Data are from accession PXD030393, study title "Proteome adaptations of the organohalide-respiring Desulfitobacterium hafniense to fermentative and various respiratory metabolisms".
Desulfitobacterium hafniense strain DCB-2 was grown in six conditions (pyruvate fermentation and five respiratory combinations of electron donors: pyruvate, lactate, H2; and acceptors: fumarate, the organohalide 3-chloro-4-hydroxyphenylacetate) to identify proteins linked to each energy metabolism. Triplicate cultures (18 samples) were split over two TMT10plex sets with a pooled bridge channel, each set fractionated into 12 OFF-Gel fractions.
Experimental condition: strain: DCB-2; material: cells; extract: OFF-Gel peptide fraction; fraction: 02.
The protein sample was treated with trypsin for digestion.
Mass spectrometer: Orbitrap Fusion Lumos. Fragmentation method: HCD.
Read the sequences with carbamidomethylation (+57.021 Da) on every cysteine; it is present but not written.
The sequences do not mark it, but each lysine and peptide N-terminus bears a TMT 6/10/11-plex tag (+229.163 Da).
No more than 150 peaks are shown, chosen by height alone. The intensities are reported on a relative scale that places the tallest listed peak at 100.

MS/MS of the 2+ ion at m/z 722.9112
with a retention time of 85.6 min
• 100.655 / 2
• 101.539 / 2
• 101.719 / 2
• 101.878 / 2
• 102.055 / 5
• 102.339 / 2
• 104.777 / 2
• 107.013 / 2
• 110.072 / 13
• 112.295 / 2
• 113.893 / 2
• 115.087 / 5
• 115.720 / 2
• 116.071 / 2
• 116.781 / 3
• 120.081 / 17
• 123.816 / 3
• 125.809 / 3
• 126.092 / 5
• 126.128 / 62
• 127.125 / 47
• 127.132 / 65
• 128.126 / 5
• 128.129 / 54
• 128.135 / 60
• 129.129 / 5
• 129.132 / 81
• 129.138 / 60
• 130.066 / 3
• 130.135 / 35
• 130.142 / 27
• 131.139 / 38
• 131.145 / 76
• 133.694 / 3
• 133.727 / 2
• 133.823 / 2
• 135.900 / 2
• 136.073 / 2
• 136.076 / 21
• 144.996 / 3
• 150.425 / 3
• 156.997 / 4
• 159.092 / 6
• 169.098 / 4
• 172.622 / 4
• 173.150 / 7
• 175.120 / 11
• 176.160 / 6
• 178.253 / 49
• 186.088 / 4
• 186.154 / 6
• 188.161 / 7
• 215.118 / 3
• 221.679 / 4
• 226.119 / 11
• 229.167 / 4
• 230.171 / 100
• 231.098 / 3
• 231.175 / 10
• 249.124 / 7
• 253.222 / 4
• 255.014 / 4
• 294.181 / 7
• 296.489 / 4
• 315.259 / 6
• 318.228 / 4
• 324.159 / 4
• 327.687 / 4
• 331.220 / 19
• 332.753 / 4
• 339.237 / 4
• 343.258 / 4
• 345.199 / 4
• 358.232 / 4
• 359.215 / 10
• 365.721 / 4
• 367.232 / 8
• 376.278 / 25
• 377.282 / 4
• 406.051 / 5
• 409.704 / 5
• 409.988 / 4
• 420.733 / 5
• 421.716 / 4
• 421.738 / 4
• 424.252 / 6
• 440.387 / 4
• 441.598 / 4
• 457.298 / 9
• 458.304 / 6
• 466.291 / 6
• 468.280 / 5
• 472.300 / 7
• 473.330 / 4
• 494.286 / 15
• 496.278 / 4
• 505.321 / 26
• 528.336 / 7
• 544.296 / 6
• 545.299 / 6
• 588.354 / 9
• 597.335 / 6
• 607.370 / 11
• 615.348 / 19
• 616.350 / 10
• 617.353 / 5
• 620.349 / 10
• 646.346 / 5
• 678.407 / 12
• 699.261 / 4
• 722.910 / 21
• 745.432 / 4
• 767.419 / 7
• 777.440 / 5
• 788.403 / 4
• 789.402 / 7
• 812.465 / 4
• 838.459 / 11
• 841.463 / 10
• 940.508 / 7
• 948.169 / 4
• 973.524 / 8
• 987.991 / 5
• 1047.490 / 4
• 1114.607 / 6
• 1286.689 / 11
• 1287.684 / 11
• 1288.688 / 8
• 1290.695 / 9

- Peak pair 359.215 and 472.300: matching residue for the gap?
  It works out to 113.085, which fits leucine or isoleucine (L/I) (residue mass 113.084).

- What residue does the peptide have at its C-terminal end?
  The residue is lysine (K).

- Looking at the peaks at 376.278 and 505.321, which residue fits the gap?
  Observed 129.043, residue mass 129.043, matched to glutamate (E).

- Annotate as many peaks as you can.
  y1 +K 376.278 | y2 +E 505.321 | y6 973.524 | b1 +E 359.215 | b2 +I 472.300 | b5 +ASF 777.440 | b6 +Y 940.508 | a1 331.220 | prec++ 722.910 | imm(E) 102.055 | imm(F) 120.081 | imm(Y) 136.076 | intact tag 230.171 | reporter ion 126.128 | reporter ion 127.125 | reporter ion 127.132 | reporter ion 128.126 | reporter ion 128.129 | reporter ion 128.135 | reporter ion 129.129 | reporter ion 129.132 | reporter ion 129.138 | reporter ion 130.135 | reporter ion 130.142 | reporter ion 131.139 | reporter ion 131.145 | intact tag iso1 231.175 | y1 iso1 377.282

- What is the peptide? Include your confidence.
  EIASFYEK - very likely, 90%

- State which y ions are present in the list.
  y1, y2 and y6.

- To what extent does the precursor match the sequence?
  From the calculated m/z, 722.9080, an error of +4.4 ppm follows.